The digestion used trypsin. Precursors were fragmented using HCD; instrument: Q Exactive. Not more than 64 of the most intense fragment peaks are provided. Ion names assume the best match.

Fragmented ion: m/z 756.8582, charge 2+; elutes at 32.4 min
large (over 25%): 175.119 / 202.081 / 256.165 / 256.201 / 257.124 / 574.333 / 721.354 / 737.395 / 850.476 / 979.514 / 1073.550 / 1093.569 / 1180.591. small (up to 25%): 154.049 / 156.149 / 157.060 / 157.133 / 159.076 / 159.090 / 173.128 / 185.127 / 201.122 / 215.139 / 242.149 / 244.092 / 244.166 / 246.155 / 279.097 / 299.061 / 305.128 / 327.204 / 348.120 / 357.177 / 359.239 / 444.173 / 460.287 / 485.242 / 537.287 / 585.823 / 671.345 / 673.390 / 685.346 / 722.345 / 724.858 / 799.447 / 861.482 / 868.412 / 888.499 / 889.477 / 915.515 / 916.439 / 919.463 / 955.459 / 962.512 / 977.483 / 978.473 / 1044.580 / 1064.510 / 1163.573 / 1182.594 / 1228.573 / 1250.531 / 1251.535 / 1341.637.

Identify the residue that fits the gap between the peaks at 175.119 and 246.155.
The peaks are 71.036 apart, matching alanine (A) with residue mass 71.037.

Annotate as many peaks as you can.
157.13 -> internal IA-CO, 175.12 -> y1, 185.13 -> internal IA, 202.08 -> b3, 215.14 -> internal TI, 244.09 -> internal NE, 246.16 -> y2, 357.18 -> internal NEL, 359.24 -> y3, 460.29 -> y4, 574.33 -> y5, 737.40 -> y6, 850.48 -> y7, 979.51 -> y8, 1093.57 -> y9, 1163.57 -> y10-NH3, 1180.59 -> y10, 1250.53 -> b12-NH3, 1251.54 -> b12-NH3 iso1

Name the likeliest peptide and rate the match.
1. SGGMSNELYNTIAR (prob. 99%)

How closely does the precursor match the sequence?
Taking 756.8592 as the calculated m/z, the error equals -1.3 ppm.

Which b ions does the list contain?
b3.

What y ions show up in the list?
y1, y2, y3, y4, y5, y6, y7, y8, y9 and y10.